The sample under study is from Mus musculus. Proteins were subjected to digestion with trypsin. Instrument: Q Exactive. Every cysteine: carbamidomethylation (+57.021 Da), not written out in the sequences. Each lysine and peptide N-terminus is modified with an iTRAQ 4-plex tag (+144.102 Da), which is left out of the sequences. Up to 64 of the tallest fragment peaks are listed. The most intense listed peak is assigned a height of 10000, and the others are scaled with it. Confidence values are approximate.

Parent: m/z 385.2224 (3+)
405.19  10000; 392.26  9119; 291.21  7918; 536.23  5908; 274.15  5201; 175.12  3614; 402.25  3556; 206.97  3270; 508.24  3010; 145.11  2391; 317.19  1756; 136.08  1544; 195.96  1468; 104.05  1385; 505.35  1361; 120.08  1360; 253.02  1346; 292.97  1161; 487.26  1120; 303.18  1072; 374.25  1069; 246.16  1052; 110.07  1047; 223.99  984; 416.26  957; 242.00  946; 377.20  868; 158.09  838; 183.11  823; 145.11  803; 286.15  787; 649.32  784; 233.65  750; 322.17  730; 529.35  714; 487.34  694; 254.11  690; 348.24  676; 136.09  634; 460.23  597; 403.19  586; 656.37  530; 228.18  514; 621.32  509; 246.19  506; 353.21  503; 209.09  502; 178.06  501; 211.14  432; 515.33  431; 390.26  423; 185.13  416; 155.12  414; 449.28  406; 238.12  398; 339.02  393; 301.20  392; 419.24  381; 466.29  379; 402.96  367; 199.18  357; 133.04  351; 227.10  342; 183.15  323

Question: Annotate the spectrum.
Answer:
mz,ion
104.05,imm. M
145.11,tag ion
246.16,a1
274.15,b1
291.21,y1
374.25,y2-H2O
377.20,a2
392.26,y2
405.19,b2
487.34,y3-H2O
505.35,y3
508.24,a3
536.23,b3
621.32,a4
649.32,b4

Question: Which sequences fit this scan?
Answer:
* EMMLLTK, 0.99

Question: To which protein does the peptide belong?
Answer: Fibrous sheath-interacting protein 2 (Fsip2, A2ARZ3), residues 259 to 265.

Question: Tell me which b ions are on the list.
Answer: b1, b2, b3 and b4.